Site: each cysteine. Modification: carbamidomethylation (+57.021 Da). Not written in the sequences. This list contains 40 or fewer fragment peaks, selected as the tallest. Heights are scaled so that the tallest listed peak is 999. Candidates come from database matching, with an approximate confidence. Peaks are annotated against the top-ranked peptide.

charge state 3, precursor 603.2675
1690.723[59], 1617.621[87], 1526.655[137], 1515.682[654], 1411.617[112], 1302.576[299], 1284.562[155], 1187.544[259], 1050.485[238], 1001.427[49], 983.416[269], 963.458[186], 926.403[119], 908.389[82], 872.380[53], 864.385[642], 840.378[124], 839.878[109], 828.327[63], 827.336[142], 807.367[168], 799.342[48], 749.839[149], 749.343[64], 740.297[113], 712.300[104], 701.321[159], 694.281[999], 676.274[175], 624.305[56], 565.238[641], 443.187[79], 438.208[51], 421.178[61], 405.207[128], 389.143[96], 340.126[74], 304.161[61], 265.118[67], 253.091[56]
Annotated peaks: y2 = 304.161, y3 = 405.207, y4 = 565.238, y5 = 694.281, y6 = 807.367, y7 = 864.385, y8 = 963.458, y9 = 1050.485, y10 = 1187.544, y11 = 1302.576, y12²⁺ = 701.321, y13 = 1515.682, y14²⁺ = 839.878, b9 = 1001.427, y5-H2O = 676.274, y11-H2O = 1284.562, y13-H2O²⁺ = 749.343, y13-NH3²⁺ = 749.839, b3-H2O = 389.143, b6-H2O = 740.297, b7-H2O = 827.336, b8-H2O = 926.403, b9-H2O = 983.416, a2 = 265.118, internal DH = 253.091, internal DHS = 340.126, y14²⁺ 13C = 840.378
Match: EYNVDHSVGLECTER
How sure: 0.99
Next best: none close
Monoisotopic mass: 1806.7843 Da
Precursor mass error: -2.0 ppm
Matched intensity: 86%
Bonds covered: 13 of 14
Source protein: Complement component 6, duplicate 2 (c6, A0A674AXB7)
Location: 802-816
Measured neutral mass: 1806.781 Da
Order not fixed by the main ion series: E14-R15

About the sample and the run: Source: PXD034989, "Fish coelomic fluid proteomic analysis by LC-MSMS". Peptides were produced with trypsin as the protease. The instrument used was timsTOF Pro.